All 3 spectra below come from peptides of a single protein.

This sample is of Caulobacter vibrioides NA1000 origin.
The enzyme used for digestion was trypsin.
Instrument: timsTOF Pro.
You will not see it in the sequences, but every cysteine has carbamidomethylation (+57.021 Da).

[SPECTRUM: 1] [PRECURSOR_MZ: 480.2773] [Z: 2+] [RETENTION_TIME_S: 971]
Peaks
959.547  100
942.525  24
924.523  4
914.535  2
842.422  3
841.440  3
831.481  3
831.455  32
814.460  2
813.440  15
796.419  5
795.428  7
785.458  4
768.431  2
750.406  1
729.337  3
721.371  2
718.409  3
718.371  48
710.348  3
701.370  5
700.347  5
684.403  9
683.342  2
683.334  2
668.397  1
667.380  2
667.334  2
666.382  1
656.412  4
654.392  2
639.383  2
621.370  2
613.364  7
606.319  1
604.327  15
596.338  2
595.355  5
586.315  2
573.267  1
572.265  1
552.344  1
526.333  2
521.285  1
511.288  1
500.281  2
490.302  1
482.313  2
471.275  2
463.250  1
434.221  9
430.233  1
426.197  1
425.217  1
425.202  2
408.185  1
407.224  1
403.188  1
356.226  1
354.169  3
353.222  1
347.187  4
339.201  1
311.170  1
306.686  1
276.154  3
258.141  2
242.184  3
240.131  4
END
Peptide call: KLNGLSAEK [confident]
Interpreted peaks:
242.184	b2
258.141	y2-18
276.154	y2
339.201	b3-17
347.187	y3
356.226	b3
407.224	b8(2+)
434.221	y4
471.275	precursor-18(2+)
526.333	b5
586.315	y6-18
595.355	b6-18
596.338	b6-17
604.327	y6
613.364	b6
666.382	b7-18
667.380	b7-17
684.403	b7
718.371	y7
795.428	b8-18
796.419	b8-17
813.440	b8
831.455	y8
959.547	precursor

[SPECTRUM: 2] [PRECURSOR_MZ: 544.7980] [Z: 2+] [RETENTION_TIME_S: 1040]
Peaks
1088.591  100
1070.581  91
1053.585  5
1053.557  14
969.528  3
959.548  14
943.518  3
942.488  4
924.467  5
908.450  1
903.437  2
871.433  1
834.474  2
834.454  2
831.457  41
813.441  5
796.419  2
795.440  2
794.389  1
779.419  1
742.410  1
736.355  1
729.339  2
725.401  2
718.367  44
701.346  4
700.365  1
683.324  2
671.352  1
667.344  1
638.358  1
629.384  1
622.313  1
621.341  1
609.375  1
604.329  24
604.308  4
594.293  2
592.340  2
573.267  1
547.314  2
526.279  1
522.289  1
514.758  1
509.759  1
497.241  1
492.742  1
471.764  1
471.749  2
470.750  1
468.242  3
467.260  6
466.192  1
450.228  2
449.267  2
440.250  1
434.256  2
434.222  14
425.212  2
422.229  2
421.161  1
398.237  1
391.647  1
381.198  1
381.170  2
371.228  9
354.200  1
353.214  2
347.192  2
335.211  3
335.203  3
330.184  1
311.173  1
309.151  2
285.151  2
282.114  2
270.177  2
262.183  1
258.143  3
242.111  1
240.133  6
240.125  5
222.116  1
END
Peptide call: EKLNGLSAEK [confident]
Interpreted peaks:
240.133	b2-18
258.143	b2
347.192	y3
353.214	b3-18
354.200	b3-17
371.228	b3
398.237	internal-LNGL
434.222	y4
467.260	b4-18
468.242	b4-17
471.749	b9(2+)
471.764	y9-17(2+)
547.314	y5
604.329	y6
638.358	b6-17
700.365	y7-18
701.346	y7-17
718.367	y7
742.410	b7
795.440	b8-18
796.419	b8-17
813.441	b8
831.457	y8
924.467	b9-18
942.488	b9
959.548	y9
1088.591	precursor

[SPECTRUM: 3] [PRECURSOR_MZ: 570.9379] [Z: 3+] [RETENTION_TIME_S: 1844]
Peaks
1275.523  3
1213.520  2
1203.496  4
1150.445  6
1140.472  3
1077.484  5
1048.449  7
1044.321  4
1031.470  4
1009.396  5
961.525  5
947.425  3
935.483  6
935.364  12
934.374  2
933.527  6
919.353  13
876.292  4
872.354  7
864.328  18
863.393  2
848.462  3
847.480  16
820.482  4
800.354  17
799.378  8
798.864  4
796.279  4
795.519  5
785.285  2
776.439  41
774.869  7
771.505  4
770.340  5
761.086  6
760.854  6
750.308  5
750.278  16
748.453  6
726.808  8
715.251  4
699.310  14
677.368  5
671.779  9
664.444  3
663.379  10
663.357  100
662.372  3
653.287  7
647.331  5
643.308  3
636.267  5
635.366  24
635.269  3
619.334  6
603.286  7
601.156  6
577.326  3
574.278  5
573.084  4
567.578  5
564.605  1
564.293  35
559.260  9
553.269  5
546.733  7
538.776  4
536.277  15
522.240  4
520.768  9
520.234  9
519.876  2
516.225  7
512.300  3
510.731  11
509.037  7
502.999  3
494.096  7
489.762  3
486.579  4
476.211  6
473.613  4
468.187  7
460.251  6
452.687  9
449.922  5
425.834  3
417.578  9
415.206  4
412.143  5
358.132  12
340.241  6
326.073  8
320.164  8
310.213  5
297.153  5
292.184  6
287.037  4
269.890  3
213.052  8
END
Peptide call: RYPFVLANDDTQ[Deamidated]DR [fairly confident]
Interpreted peaks:
468.187	y8(2+)
520.234	y4
538.776	b9(2+)
564.293	b4
635.269	y5
635.366	a5
663.357	b5
750.278	y6
776.439	b6
847.480	b7
864.328	y7
933.527	a8
935.364	y8
961.525	b8
1048.449	y9

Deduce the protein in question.
SapC surface layer protein (CCNA_00215, A0A0H3C4Q7).

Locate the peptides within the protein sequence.
RYPFVLANDDTQDR (106-119), EKLNGLSAEK (212-221), KLNGLSAEK (213-221).

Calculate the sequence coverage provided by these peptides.
24 of 262 residues; coverage 9%.